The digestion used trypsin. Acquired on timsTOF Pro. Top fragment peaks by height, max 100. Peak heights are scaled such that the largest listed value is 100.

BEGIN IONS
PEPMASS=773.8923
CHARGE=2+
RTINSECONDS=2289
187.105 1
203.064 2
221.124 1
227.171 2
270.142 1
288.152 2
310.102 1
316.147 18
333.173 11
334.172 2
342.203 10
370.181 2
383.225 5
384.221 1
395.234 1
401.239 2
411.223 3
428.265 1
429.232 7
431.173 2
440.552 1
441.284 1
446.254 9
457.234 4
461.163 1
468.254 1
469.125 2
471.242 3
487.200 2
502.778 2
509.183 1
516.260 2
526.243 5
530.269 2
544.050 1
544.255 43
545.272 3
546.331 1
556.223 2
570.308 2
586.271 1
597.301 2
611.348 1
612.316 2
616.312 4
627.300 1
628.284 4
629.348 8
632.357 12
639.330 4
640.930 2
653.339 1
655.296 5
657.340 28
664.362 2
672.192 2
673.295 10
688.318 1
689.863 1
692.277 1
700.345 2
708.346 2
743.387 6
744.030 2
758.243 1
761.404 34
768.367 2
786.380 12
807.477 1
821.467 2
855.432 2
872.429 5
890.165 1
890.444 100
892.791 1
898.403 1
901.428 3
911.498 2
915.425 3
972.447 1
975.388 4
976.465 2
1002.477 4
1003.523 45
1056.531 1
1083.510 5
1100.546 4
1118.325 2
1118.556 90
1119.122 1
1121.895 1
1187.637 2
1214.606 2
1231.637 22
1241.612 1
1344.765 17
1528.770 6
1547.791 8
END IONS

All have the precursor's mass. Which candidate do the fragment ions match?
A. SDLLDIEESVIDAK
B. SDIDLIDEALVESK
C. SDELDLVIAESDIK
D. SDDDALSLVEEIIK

The answer is A, SDLLDIEESVIDAK.

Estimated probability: 0.99
Identified fragments: 333.173: y3+, 446.254: y4+, 632.357: y6+, 761.404: y7+, 890.444: y8+, 1003.523: y9+, 1118.556: y10+, 1231.637: y11+, 616.312: y11++, 203.064: b2+, 316.147: b3+, 429.232: b4+, 544.255: b5+, 657.340: b6+, 786.380: b7+, 915.425: b8+, 1002.477: b9+, 1214.606: b11+, 743.387: y7-H2O+, 872.429: y8-H2O+, 1100.546: y10-H2O+, 664.362: y12-NH3++, 411.223: b4-H2O+, 526.243: b5-H2O+, 639.330: b6-H2O+, 768.367: b7-H2O+, 1083.510: b10-H2O+, 288.152: a3+, 401.239: a4+, 516.260: a5+, 629.348: a6+, 187.105: SV internal, 471.242: LDIE internal, 487.200: DIEE internal